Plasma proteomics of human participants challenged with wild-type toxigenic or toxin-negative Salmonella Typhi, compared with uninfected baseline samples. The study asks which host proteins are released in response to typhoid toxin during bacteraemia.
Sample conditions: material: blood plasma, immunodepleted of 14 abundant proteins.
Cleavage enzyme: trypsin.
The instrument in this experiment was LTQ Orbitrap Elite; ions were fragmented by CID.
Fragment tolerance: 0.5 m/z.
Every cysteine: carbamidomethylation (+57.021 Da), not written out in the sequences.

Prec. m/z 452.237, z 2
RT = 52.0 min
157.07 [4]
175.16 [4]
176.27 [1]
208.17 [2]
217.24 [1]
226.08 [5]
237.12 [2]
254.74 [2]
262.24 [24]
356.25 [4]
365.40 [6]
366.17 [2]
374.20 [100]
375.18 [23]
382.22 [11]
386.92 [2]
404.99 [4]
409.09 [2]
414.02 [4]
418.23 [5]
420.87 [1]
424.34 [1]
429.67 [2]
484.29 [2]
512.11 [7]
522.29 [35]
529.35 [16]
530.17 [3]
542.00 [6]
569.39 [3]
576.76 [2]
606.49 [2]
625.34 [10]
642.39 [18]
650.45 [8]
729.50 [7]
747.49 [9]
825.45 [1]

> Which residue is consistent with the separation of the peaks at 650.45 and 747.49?
A residue mass of 97.05, that of proline (P), matches the observed gap of 97.04.

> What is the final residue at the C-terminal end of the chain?
It is arginine (R).

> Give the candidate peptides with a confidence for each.
(+27.99)-QPQFISR
Estimated confidence: high, 90%
Runners-up: none in contention

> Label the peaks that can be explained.
* 157.07 = b1
* 175.16 = y1
* 226.08 = a2
* 237.12 = b2-17
* 262.24 = y2
* 374.20 = y6^2
* 382.22 = b3
* 522.29 = y4
* 529.35 = b4
* 530.17 = b4 M+1
* 625.34 = b5-17
* 642.39 = b5
* 650.45 = y5
* 747.49 = y6